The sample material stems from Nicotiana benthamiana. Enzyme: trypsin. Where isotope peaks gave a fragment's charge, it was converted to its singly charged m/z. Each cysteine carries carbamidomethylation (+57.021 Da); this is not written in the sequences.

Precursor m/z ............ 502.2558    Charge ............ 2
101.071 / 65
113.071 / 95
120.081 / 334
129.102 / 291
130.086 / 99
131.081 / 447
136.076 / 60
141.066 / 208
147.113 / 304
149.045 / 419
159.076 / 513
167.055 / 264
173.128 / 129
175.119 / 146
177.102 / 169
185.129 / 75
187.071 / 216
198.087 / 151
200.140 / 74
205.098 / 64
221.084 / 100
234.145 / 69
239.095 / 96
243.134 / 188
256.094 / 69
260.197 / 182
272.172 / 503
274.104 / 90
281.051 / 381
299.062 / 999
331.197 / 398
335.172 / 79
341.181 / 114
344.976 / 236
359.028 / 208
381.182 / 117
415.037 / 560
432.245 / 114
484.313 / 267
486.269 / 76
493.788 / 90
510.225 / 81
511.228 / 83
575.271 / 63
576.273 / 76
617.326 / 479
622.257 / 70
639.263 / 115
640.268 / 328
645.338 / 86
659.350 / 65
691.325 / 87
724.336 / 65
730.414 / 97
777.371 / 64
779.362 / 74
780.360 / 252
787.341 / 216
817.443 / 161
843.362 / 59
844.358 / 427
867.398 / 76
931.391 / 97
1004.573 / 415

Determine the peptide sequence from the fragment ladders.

Precursor m/z = 502.2558, charge = 2+, neutral mass = 1002.497 Da.

y ladder, starting at 19.018 for water plus a proton, read from the C-terminus:
y1 147.113: +128.095 = K
y2 234.145: +87.032 = S
y3 331.197: +97.052 = P
y4 432.245: +101.048 = T
y6 617.326: +185.081 = a gap that could be A + N, or G + Q
y7 730.414: +113.088 = L/I
y8 817.443: +87.029 = S
Step from the last y ion to MH+: 186.06 = a gap that could be W, or A + D, or E + G

Beginning at a proton (1.007), read the b ions from the N-terminus:
b ion 187.071: +186.064 = a gap that could be W, or A + D, or E + G
b ion 274.104: +87.033 = S

Sequence with mass gaps: <186.064>SL<185.081>TPSK. Each L may be isoleucine.

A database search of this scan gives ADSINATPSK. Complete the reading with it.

- AD: calculated 186.064, observed 186.064
- NA: calculated 185.080, observed 185.081
The whole peptide comes to 1002.498 Da, against 1002.497 measured.

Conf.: 99%
Matched peaks: {"129.102": "y1-H2O", "130.086": "y1-NH3", "147.113": "y1", "159.076": "a2", "187.071": "b2", "234.145": "y2", "256.094": "b3-H2O", "274.104": "b3", "331.197": "y3", "432.245": "y4", "617.326": "y6", "730.414": "y7", "817.443": "y8"}